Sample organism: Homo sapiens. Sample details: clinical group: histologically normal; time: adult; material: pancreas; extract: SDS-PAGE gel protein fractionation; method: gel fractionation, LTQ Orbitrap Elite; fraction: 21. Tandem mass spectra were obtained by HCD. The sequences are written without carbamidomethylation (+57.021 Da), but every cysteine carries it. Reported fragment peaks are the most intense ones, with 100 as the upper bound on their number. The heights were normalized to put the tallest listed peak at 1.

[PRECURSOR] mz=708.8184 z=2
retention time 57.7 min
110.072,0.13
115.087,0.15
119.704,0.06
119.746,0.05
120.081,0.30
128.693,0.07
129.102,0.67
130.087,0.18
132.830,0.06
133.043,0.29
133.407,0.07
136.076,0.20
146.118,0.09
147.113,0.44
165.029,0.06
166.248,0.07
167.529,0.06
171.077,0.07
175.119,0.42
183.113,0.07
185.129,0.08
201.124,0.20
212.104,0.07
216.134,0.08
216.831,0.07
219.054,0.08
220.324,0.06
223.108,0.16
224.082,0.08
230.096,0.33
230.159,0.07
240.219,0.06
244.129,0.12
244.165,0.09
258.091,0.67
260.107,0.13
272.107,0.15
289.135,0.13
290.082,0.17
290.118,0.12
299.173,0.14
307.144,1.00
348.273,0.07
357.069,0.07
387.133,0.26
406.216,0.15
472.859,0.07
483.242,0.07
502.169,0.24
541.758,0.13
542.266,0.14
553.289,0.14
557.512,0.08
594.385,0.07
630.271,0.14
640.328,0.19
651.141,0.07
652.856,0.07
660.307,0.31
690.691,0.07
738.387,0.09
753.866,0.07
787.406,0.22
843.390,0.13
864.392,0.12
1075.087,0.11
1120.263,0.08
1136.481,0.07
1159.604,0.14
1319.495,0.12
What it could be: {"PCEDKFSFVCK": 0.99}
Formula: C62H93N15O19S2 | Error: +0.6 ppm | Share of listed intensity explained: 41% | Backbone bonds with an ion: 5 of 10 | Protein: Lithostathine-1-alpha (REG1A, P05451) | Species: Homo sapiens | Residues the ladder does not order: P1-C2, D4-F8
Fragment ions: immonium F = 120.081, y1-H2O = 129.102, y1-NH3 = 130.087, immonium C(cam) = 133.043, y1 = 147.113, a2 = 230.096, b2 = 258.091, y2-H2O = 289.135, y2-NH3 = 290.118, y2 = 307.144, b3 = 387.133, y3 = 406.216